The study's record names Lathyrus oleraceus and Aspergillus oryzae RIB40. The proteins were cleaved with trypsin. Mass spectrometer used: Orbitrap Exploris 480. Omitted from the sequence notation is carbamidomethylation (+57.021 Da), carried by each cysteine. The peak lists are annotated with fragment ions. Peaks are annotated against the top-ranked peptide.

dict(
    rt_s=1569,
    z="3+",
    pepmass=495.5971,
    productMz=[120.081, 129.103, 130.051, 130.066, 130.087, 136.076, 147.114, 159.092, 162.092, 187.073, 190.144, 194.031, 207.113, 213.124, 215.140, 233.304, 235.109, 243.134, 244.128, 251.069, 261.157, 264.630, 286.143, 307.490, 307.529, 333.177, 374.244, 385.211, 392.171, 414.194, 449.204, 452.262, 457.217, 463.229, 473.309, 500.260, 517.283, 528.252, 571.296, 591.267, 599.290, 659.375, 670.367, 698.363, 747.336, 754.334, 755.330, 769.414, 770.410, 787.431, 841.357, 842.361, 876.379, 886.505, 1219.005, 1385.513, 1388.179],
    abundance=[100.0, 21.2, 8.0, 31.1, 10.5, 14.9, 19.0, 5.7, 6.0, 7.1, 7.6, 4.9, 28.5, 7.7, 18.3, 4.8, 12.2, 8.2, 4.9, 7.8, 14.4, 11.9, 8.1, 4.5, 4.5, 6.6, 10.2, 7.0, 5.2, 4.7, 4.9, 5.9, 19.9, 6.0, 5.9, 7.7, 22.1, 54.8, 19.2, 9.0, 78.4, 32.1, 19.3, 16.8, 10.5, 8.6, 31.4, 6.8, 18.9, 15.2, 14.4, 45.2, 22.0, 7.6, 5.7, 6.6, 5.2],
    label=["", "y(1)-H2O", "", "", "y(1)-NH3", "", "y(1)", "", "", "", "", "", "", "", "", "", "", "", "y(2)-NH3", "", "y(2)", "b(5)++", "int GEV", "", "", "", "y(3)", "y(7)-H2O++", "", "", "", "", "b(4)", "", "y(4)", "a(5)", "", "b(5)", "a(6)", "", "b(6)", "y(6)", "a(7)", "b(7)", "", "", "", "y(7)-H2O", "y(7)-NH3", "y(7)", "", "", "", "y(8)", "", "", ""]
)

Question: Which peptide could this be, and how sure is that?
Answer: RDANAAVQGEVLNK
Posterior probability: 99%

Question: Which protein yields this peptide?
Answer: DNA, SC012 (AO090012000088, Q2UDP6, Aspergillus oryzae), residues 89 to 102.

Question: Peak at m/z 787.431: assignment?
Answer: The peak at m/z 787.431 is assigned to y(7), which represents the last 7 residues (QGEVLNK), charge 1+.